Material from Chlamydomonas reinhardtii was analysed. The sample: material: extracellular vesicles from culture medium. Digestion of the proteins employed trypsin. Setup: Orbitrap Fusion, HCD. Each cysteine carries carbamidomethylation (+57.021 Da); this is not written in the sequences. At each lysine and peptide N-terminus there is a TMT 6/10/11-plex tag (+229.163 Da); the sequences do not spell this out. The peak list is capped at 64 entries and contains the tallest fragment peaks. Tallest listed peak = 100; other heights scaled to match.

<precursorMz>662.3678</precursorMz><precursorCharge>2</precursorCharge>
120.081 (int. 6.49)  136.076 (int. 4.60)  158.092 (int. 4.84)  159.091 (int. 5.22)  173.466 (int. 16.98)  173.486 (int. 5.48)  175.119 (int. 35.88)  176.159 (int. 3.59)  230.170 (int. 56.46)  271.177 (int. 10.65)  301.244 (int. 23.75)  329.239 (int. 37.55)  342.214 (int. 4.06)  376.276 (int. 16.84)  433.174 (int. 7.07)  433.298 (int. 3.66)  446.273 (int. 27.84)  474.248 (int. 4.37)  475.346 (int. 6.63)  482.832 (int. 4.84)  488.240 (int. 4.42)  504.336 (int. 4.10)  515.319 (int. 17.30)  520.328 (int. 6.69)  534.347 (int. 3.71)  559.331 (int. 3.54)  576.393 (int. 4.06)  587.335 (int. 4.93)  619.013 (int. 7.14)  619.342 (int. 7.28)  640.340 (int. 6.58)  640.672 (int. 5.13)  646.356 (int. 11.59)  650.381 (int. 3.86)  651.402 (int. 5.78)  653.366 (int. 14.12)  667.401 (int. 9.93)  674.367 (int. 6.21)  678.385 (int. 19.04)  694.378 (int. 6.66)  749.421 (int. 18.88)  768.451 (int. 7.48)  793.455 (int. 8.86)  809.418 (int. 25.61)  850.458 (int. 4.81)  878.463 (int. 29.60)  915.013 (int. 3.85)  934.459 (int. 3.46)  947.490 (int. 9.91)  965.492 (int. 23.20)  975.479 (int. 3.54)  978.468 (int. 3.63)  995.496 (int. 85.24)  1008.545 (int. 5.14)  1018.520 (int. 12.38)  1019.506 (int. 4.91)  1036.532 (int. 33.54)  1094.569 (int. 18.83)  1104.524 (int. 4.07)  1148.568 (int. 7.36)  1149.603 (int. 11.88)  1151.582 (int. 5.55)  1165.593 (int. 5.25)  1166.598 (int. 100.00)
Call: VWYAESAIR (confidence 0.99)
PTMs: only the fixed ones; Precursor mass error: +1.9 ppm; Intensity explained: 59%; Backbone bonds with an ion: 8 of 8; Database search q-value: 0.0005; Protein match: Glucose-6-phosphate 1-epimerase (CHLRE_05g234651v5, A0A2K3DSM7); Residues: 589-597; Species: Chlamydomonas reinhardtii; Precursor neutral mass: 1322.721 Da; Stretches of unproven order: none
Peak assignments:
995.496	y8
230.170	whole tag
329.239	b1
175.119	y1
1036.532	b7
878.463	b5
446.273	y4
809.418	y7
301.244	a1
965.492	b6
678.385	b3
749.421	b4
515.319	b2
653.366	precursor-H2O++
1018.520	b7-H2O
646.356	y6
271.177	y2-NH3
947.490	b6-H2O
159.091	imm(W)
158.092	y1-NH3
136.076	imm(Y)
342.214	y3-NH3
650.381	a3
978.468	y8-NH3